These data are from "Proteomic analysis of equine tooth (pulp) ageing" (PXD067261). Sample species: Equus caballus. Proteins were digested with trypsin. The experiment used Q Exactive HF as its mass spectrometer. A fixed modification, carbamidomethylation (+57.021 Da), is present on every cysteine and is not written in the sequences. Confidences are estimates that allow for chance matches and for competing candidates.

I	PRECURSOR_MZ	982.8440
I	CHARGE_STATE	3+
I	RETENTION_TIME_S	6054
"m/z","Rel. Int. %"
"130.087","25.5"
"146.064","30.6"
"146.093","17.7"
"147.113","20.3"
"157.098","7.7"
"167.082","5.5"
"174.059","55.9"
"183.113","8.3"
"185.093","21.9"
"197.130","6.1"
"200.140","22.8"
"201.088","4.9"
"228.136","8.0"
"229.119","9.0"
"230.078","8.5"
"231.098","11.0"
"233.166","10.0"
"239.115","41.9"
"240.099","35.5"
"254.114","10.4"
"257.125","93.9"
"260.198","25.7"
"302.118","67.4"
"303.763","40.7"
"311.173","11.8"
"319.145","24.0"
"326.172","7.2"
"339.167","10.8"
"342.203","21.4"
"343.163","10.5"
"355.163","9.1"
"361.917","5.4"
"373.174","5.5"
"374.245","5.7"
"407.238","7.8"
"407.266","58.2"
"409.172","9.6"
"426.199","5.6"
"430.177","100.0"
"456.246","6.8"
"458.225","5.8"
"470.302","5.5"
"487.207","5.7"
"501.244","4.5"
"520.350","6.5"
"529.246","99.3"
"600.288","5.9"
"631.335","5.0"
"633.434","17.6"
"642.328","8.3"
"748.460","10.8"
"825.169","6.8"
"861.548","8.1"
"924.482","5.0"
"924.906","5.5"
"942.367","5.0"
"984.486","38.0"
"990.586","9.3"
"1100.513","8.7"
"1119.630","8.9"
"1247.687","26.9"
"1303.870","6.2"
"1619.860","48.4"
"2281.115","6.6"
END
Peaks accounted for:
147.113 → y1
260.198 → y2
407.266 → y3
520.350 → y4
633.434 → y5
748.460 → y6
861.548 → y7
990.586 → y8
1119.630 → y9
1247.687 → y11
1619.860 → y15
174.059 → b1
302.118 → b2
430.177 → b3
529.246 → b4
642.328 → b5
984.486 → b8
130.087 → y1-NH3
146.064 → a1
157.098 → int. PS-CO
167.082 → int. PS-H2O
185.093 → int. PS
200.140 → int. QV-CO
201.088 → int. AE
228.136 → int. QV
229.119 → int. LD
230.078 → int. DN
231.098 → int. TE
257.125 → int. QQ
342.203 → int. IDL
343.163 → int. LDN
373.174 → int. PSST
374.245 → int. LIF
456.246 → int. QVLD
458.225 → int. NLTE
487.207 → int. EEID
First choice: (+42.01)-MQQVLDNLTELPSSTGAEEIDLIFLK (confidence 99%)
Calculated monoisotopic mass: 2945.4944 Da
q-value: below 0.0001
Protein: Protein associated with LIN7 2, MAGUK p55 family member (PALS2, A0A9L0TEQ0)
Residues: 53-78
Neutral mass: 2945.510 Da
Stretches of unproven order: D6-L8, T9-L11, P12-T15, G16-A17